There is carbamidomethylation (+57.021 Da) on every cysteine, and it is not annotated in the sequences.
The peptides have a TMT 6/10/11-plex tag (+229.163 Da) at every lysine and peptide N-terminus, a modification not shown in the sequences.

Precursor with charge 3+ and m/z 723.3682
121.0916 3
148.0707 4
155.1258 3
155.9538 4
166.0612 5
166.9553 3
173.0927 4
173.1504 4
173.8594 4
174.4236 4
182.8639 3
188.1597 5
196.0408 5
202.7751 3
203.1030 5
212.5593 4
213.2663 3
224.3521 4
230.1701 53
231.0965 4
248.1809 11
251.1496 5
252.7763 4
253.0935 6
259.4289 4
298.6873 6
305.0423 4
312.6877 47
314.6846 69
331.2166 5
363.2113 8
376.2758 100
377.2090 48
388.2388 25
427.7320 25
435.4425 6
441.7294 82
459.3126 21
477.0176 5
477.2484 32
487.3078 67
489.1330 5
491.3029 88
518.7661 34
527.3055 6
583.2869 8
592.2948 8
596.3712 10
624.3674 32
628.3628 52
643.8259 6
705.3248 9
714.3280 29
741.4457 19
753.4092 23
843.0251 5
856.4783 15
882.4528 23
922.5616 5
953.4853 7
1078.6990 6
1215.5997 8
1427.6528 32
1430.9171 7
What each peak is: 376.2758: y1 +K; 491.3029: y2 +D; 628.3628: y3 +H; 314.6846: y3++; 741.4457: y4 +I; 856.4783: y5 +D; 1215.5997: y8 +TEE; 643.8259: y9++ +A; 331.2166: b1 +T; 388.2388: b2 +G; 487.3078: b3 +V; 624.3674: b4 +H; 312.6877: b4++; 753.4092: b5 +E; 377.2090: b5++; 882.4528: b6 +E; 441.7294: b6++; 953.4853: b7 +A; 477.2484: b7++; 592.2948: b9++ +TE; 1427.6528: b11 +ED; 714.3280: b11++; 518.7661: b8-H2O++; 583.2869: b9-H2O++; 705.3248: b11-H2O++; 459.3126: a3; 596.3712: a4; 173.0927: internal AT; 203.1030: internal TE-CO; 231.0965: internal TE; 251.1496: internal IH; 253.0935: internal HD; 230.1701: tag ion
Call: TGVHEEATEEDIHDK
Chance of being right: 0.99
Could also be: none found
Modified residues: only the fixed ones
Molecular formula: C86[13C]8H148N22[15N]2O34
Theoretical neutral mass: 2167.0799 Da
Precursor mass error: +1.3 ppm
Intensity explained: 85%
Bond coverage: 13 of 14
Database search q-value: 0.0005
Taxon: Homo sapiens
Observed mass: 2167.083 Da
Termini: one end was not made by the enzyme
Residues the ladder does not order: T8-E9

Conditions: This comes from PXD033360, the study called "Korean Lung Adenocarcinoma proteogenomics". In terms of species, the sample is from Homo sapiens. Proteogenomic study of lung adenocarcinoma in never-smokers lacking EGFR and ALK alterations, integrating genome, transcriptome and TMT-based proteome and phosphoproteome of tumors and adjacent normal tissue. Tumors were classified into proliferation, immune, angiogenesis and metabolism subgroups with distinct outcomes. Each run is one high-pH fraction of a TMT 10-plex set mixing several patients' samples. Experimental condition: material: lung tissue; clinical group: never-smoker lung adenocarcinoma without EGFR or ALK alteration; extract: tryptic peptides, high-pH reversed-phase fraction, global proteome; fraction: 22. Protease: trypsin. The measurements used Q Exactive as the mass spectrometer and HCD for fragmentation.